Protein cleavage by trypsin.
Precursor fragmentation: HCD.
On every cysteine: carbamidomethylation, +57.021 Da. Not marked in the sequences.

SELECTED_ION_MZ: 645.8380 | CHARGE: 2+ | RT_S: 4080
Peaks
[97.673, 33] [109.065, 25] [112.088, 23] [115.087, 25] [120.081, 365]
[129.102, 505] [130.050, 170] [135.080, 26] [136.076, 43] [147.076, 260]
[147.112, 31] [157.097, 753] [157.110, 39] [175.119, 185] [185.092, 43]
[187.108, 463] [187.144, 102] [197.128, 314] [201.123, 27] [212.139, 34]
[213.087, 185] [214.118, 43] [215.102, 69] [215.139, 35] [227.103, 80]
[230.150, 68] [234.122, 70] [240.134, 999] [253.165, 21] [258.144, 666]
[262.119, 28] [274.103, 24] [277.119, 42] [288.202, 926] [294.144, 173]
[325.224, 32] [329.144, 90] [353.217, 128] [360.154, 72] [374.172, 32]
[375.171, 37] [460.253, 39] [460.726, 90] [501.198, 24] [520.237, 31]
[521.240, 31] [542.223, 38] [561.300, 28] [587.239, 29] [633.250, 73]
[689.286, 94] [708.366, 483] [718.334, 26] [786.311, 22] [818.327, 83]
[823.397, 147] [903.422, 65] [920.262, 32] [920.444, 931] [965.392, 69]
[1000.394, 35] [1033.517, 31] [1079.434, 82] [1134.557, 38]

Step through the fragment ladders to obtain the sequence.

The 2+ precursor at m/z 645.8380 corresponds to a neutral mass of 1289.661 Da.

Stepping through the y ions from the C-terminus, beginning from water plus a proton (19.018):
y1 175.119: +156.101 = R
y2 288.202: +113.083 = L/I
y4 460.253: +172.051 = maybe D + G; order not shown
y5 561.300: +101.047 = T
y6 708.366: +147.066 = F
y7 823.397: +115.031 = D
y8 920.444: +97.047 = P
y9 1033.517: +113.073 = L/I
Delta (MH+ - last y): 257.15 = maybe E + K, or R + T; order not shown

We read the b series from the N-terminus, starting from a proton (1.007):
b(n) 157.097: +156.090 = maybe R, or G + V; order not shown
b(n) 258.144: +101.047 = T

Sequence with mass gaps: <gap 156.090>TLPDFT<gap 172.051>LR. Read L as L or I.

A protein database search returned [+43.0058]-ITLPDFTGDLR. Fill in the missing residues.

The gap of 156.090 is [+43.0058]-I, calculated 156.090.
The gap of 172.051 is GD, calculated 172.048.
Calculated mass 1289.662 Da; observed 1289.661 Da.

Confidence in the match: 0.99
Peak assignments:
  175.119 y(1)
  288.202 y(2)
  460.253 y(4)
  561.300 y(5)
  708.366 y(6)
  823.397 y(7)
  920.444 y(8)
  460.726 y(8)^2+
  1033.517 y(9)
  157.097 b(1)
  258.144 b(2)
  157.110 y(1)-18
  903.422 y(8)-17
  240.134 b(2)-18
  353.217 b(3)-18
  129.102 a(1)
  230.150 a(2)
  185.092 int PD-28
  187.144 int TL-28
  197.128 int TL-18
  213.087 int PD
  215.139 int TL
  274.103 int TGD
  360.154 int PDF
  633.250 int PDFTGD
  112.088 imm. R-17
  120.081 imm. F